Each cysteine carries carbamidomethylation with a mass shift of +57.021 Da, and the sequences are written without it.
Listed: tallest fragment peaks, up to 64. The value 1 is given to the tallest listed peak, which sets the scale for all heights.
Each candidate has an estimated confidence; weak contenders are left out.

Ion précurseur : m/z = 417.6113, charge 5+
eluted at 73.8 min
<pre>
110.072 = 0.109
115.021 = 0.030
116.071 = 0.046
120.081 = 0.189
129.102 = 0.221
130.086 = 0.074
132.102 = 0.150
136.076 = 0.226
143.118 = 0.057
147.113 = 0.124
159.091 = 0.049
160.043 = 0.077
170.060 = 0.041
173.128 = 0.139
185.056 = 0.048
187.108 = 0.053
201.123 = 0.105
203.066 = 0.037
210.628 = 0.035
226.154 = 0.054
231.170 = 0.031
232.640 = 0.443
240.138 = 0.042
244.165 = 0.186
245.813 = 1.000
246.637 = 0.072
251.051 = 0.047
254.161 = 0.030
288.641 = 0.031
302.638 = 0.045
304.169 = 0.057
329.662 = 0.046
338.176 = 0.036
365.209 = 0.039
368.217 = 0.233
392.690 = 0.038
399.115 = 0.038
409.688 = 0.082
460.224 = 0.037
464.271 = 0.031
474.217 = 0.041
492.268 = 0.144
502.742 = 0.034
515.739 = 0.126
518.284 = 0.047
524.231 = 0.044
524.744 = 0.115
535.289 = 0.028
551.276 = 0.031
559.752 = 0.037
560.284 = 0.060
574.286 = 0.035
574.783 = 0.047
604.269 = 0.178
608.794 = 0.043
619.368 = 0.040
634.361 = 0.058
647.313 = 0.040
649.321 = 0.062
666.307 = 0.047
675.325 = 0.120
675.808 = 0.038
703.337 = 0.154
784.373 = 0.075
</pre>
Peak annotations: 110.072 [H immonium], 120.081 [F immonium], 129.102 [y1-H2O], 130.086 [y1-NH3], 136.076 [Y immonium], 147.113 [y1], 173.128 [int. TV-CO], 187.108 [int. VS], 201.123 [int. TV], 203.066 [a2], 226.154 [y2-H2O], 244.165 [y2], 245.813 [y6+++], 254.161 [int. PR], 368.217 [y6++], 392.690 [b6++], 474.217 [b7++], 492.268 [int. PRTH], 515.739 [b8-H2O++], 524.744 [b8++], 608.794 [b10-H2O++], 647.313 [b5], 666.307 [b11-H2O++], 784.373 [b6]
Match: DDFLRHYTVSDPRTHPK
Assignment confidence: 0.99
Close rivals: none
Modifications: none
Molecular formula: C92H138N28O28
Error: -1.6 ppm
Bond coverage: 7 of 16
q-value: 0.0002
Order not shown by the fragments: D1-R5, V9-D11, P12-H15

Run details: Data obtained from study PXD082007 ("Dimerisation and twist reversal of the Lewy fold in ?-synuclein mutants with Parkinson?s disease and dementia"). The sample was obtained from Homo sapiens. Experimental condition: material: brain; extract: sarkosyl-insoluble fraction; method: label-free LC-MS/MS, Q Exactive Plus. Proteolysis: trypsin. The technique used to fragment the peptides was HCD.